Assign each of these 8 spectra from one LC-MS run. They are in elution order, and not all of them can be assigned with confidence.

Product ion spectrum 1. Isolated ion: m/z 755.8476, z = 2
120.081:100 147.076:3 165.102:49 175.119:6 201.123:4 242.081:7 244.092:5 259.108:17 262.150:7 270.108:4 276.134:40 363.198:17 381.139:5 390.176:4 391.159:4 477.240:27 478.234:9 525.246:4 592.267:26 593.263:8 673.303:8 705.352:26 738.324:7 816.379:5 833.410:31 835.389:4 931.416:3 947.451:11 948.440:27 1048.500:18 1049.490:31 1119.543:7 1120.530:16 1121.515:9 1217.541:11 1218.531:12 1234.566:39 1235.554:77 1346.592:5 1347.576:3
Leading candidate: FQNATN[+0.9840]QLDNTSR picked at isotope +1
ID confidence: tentative, 55%
Competing matches: FQN[+0.9840]ATN[+0.9840]QLDNTSR (speculative, 35%)
A deamidated peptide is hard to tell from a heavier isotope of the unmodified one.
From protein: Large ribosomal subunit protein uL29 (rpmC, A0ABX6JFJ2) | Measured neutral mass: 1509.681 Da (M+1 peak)
Matched peaks for the leading candidate:
imm F	120.081
b2	276.134
y11	1234.566
y9	1049.490
y7	833.410
y8	948.440
y4	477.240
y5	592.267
y6	705.352
b2-NH3	259.108
y3	363.198
y10	1120.530
y11-NH3	1217.541
y12-NH3^2	673.303
y2	262.150
y1	175.119
int N[+0.9840]Q	244.092
y7-NH3	816.379
b3	390.176
y9^2	525.246
y8-NH3	931.416

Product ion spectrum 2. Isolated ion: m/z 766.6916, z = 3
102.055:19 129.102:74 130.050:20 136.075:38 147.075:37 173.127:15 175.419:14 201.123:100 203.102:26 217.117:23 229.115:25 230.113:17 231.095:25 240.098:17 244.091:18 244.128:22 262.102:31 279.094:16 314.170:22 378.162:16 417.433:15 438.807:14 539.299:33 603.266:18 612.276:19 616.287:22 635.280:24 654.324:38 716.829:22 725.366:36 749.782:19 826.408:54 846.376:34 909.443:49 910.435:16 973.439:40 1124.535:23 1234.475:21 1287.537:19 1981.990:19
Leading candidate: TEKEDGSVVYDVM[+15.9949]TADVHQR picked at isotope +3
ID confidence: good, 90%
Cleavages seen: 8 of 19 | From protein: Uncharacterized protein (GXM18_23005, A0ABX6JD32) | Measured neutral mass: 2297.053 Da (M+3 peak)
Matched peaks:
y7	826.408
y8-CH4SO	909.443
y8	973.439
y5	654.324
imm Y	136.075
y6	725.366
b8	846.376
y4	539.299
a2	203.102
b2	231.095
y12-NH3^2	716.829
int GSV	244.128
imm E	102.055
b11^2	612.276
int VYD	378.162

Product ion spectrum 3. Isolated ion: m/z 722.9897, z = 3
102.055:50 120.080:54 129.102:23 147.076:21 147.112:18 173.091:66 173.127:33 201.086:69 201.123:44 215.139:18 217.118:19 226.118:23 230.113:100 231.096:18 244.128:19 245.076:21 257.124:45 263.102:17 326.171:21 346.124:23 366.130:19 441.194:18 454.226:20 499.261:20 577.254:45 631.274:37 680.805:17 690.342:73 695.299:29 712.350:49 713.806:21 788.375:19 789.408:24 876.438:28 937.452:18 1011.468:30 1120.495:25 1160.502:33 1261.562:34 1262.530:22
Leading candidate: AEFDETLVTGNDM[+15.9949]IDSQHK picked at isotope +1
ID confidence: tentative, 45%
Competing matches: other (tentative, 55%)
Measured neutral mass: 2165.947 Da (M+1 peak)
Matched peaks:
b2	201.086
a2	173.091
imm F	120.080
imm E	102.055
y11^2	631.274
y11	1261.562
y10	1160.502
y1-H2O	129.102
int DET	346.124
y4	499.261
y1	147.112
y12^2	680.805

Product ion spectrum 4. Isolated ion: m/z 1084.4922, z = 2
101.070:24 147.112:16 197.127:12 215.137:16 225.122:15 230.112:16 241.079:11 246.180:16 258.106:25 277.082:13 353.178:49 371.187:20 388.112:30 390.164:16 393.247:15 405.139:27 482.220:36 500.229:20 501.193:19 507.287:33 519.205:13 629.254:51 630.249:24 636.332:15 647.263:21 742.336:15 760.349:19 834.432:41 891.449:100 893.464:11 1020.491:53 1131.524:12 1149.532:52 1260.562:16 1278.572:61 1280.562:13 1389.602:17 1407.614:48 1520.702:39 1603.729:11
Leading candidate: ELQEM[+15.9949]LEEEEGPTENFVK picked at isotope +1
ID confidence: firm, 99%
Cleavages seen: 14 of 17 | From protein: Hemerythrin family protein (GXM18_00010, A0ABX6J1R2) | Measured neutral mass: 2166.970 Da (M+1 peak)
Matched peaks:
y8	891.449
y11	1278.572
y9	1020.491
y10	1149.532
b5-H2O	629.254
b3-H2O	353.178
y12	1407.614
y7	834.432
y13	1520.702
b4-H2O	482.220
y4	507.287
int QEM[+15.9949]	405.139
int QE	258.106
imm Q	101.070
b5	647.263
b3	371.187
b4	500.229
b6	760.349
y12-H2O	1389.602
y2	246.180
int EM[+15.9949]L	390.164
a2	215.137
y1	147.112
int QE-CO	230.112
y11-H2O	1260.562
y3	393.247
y5	636.332
b6-H2O	742.336
b2-H2O	225.122
int EM[+15.9949]LE	519.205
int EM[+15.9949]	277.082
y10-H2O	1131.524
y14-CH4SO	1603.729

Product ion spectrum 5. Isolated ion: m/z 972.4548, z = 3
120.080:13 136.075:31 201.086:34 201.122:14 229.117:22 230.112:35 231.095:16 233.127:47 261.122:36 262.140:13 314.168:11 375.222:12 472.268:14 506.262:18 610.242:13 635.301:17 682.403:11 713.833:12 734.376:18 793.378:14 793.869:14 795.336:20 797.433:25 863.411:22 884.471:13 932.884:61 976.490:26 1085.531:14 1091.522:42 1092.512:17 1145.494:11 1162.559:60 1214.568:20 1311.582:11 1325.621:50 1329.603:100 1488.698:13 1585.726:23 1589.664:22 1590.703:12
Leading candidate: ALMRPIDSSNEDPYYADLEVEMLDK picked at isotope +1
ID confidence: firm, 99%
Cleavages seen: 18 of 24 | From protein: Fumarate hydratase (GXM18_18340, A0ABX6JD79) | Measured neutral mass: 2914.343 Da (M+1 peak)
Matched peaks:
b12	1329.603
y10	1162.559
y11	1325.621
int PY-CO	233.127
y9	1091.522
int PY	261.122
imm Y	136.075
y8	976.490
b7	797.433
y13	1585.726
int ID	229.117
y7	863.411
b11	1214.568
y4	506.262
y6	734.376
y5	635.301
b10	1085.531
y13^2	793.378
b4	472.268
int ID-CO	201.122
y12	1488.698
y2	262.140
b8	884.471
b13^2	713.833
y3	375.222
b12-H2O	1311.582
b6	682.403

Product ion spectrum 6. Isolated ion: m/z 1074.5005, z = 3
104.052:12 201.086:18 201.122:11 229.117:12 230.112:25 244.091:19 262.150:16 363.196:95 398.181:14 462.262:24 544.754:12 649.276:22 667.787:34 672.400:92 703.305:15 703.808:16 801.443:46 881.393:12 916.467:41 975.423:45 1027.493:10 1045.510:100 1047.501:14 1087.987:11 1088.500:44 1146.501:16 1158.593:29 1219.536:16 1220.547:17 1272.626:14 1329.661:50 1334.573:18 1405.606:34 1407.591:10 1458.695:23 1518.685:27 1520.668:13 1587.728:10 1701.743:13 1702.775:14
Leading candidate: M[+15.9949]IHPSYTELMDAINEEGNIEDEPLVTSR picked at isotope +2
ID confidence: firm, 98%
Cleavages seen: 19 of 27 | From protein: DNA-directed RNA polymerase subunit omega (rpoZ, A0ABX6J3U9) | Measured neutral mass: 3220.480 Da (M+2 peak)
Matched peaks:
y9	1045.510
y3	363.196
y6	672.400
y12	1329.661
y7	801.443
b8	975.423
b9	1088.500
y8	916.467
b11^2	667.787
b12	1405.606
y10	1158.593
b13	1518.685
y4	462.262
y13	1458.695
int NE	244.091
b11	1334.573
b10 iso1	1220.547
y2	262.150
b10	1219.536
b12^2 iso1	703.808
b12^2	703.305
y11	1272.626
b3	398.181
b15^2	881.393
b9^2	544.754
imm M	104.052
b19^2	1087.987
int VT	201.122
y14	1587.728
y9-H2O	1027.493

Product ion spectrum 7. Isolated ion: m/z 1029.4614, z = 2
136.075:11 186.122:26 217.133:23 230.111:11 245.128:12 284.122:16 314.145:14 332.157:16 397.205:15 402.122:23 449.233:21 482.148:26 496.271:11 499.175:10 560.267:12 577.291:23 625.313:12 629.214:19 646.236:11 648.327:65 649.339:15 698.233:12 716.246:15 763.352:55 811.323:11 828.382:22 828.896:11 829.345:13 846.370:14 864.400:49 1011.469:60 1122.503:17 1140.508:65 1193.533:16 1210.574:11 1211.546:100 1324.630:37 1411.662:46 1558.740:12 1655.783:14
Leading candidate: DGDNPFSLAEFTN[+0.9840]AQNTSK picked at isotope +1
ID confidence: good, 90%
Cleavages seen: 12 of 18 | From protein: WxL domain-containing protein (GXM18_15590, A0ABX6JDN2) | Measured neutral mass: 2056.908 Da (M+1 peak)
Matched peaks:
y11	1211.546
y10	1140.508
y6	648.327
y9	1011.469
y7	763.352
y8	864.400
y13	1411.662
y12	1324.630
b5-NH3	482.148
int PF-CO	217.133
b4	402.122
y5	577.291
y4	449.233
b6-NH3	629.214
y10-H2O	1122.503
int PFS	332.157
y11-H2O	1193.533
b7-NH3	716.246
int AQN	314.145
y15	1655.783
y5-NH3	560.267
y14	1558.740
int PF	245.128
b6	646.236
b5	499.175

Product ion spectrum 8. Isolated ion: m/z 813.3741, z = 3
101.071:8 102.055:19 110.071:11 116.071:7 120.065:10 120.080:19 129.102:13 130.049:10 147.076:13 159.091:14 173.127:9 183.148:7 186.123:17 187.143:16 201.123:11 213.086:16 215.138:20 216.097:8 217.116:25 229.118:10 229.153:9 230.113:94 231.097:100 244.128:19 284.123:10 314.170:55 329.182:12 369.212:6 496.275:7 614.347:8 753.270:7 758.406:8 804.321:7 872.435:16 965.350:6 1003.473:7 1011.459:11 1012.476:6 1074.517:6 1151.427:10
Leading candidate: AM[+15.9949]EEFEPDWIVAMGGGSPIDAAK picked at isotope +1
ID confidence: good, 90%
Cleavages seen: 8 of 22 | From protein: Iron-containing alcohol dehydrogenase (GXM18_03900, A0ABX6J7A6) | Measured neutral mass: 2437.100 Da (M+1 peak)
Matched peaks:
imm E	102.055
imm F	120.080
y10	872.435
imm W	159.091
y1-H2O	129.102
y2-NH3	201.123
b9	1151.427
b3-CH4SO	284.123
y8	758.406
y6	614.347
y11	1003.473
b6	753.270
b8	965.350
y12	1074.517

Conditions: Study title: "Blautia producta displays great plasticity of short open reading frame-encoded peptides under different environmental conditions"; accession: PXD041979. Organism of origin: Blautia producta ATCC 27340 = DSM 2950. Recorded for this sample: strain: DSM 2950; genome: CP039126; material: cells; time: exponential phase; medium: YCFA; extract: low-molecular-weight fraction, basic depletion (ACN/TEAB). Cleavage enzyme: trypsin. How were the ions fragmented? By HCD.